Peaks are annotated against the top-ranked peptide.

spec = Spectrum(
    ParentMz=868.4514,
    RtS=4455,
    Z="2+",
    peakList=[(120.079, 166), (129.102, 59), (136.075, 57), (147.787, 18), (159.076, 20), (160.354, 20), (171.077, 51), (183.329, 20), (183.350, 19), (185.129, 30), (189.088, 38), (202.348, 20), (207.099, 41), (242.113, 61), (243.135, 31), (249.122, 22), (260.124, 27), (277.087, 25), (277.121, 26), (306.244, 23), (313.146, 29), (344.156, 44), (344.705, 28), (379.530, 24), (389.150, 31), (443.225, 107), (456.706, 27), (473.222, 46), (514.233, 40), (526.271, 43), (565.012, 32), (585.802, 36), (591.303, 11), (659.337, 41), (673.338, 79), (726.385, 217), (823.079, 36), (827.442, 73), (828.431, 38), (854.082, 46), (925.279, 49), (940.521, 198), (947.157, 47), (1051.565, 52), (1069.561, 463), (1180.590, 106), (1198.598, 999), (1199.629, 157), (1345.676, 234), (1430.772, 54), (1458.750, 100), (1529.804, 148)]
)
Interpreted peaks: 207.10: y(2) +ST; 514.23: b(4); 726.39: b(6) +LV; 827.44: b(7) +T; 940.52: b(8) +L; 1069.56: b(9) +E; 1198.60: b(10) +E; 1345.68: b(11) +F; 673.34: b(11) 2+; 1458.75: b(12) +L; 1529.80: b(13) +A; 189.09: y(2)-H2O; 260.12: y(3)-H2O; 1051.57: b(9)-H2O; 526.27: b(9)-H2O 2+; 1180.59: b(10)-H2O; 591.30: b(10)-NH3 2+; 159.08: internal AS; 185.13: internal LA; 243.14: internal LE; 473.22: internal TLEE; 120.08: imm F
Best hit: NQDRLVTLEEFLAST
Chance of being right: 99%
Bond coverage: 9 of 14 | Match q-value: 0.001 | Protein match: Nucleobindin-1 (NUCB1, Q02818) | Residues: 307-321 | Species: Homo sapiens

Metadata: Sample: Homo sapiens. No protease was added before measurement. Analysis was carried out on Q Exactive.